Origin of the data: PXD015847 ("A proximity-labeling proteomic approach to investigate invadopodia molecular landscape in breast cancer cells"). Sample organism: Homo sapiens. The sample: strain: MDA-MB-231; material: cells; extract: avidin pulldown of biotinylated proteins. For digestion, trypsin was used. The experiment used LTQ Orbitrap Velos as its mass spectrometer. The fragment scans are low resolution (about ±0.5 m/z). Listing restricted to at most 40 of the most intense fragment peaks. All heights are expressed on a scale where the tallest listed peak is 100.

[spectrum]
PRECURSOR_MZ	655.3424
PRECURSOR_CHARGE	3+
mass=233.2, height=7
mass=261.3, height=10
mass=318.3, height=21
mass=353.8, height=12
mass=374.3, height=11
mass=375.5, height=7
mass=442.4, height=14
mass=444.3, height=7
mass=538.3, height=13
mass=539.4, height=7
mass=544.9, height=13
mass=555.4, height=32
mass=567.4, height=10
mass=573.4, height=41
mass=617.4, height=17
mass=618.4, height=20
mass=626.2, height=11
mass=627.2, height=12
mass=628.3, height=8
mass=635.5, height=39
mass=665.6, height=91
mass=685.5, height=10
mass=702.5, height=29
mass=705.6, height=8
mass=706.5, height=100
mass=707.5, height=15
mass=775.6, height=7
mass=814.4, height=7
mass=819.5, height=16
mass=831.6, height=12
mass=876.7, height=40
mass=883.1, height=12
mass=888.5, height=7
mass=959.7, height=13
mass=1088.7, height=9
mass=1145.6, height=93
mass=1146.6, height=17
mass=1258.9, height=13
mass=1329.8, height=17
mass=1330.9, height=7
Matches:
* [Carbamidomethyl]-AALELFEQEGLAPYLSR 0.60
* AALE[Carbamidomethyl]LFEQEGLAPYLSR 0.10
The fragments leave the site open.
Precursor neutral mass: 1963.005 Da
Annotation, assuming the first:
318.3 → y5(2+)
353.8 → y6(2+)
442.4 → b4
538.3 → y4
544.9 → b9(2+)
555.4 → b5
567.4 → y10(2+)
573.4 → b10(2+)
617.4 → y5-H2O
618.4 → y5-NH3
635.5 → y5
665.6 → b12(2+)
685.5 → b6-NH3
702.5 → b6
705.6 → y12(2+)
706.5 → y6
707.5 → y6 13C
814.4 → b7-NH3
819.5 → y7
831.6 → b7
876.7 → y8
883.1 → y15(2+)
959.7 → b8
1088.7 → b9
1145.6 → b10
1146.6 → b10 13C
1258.9 → b11
1329.8 → b12
1330.9 → b12 13C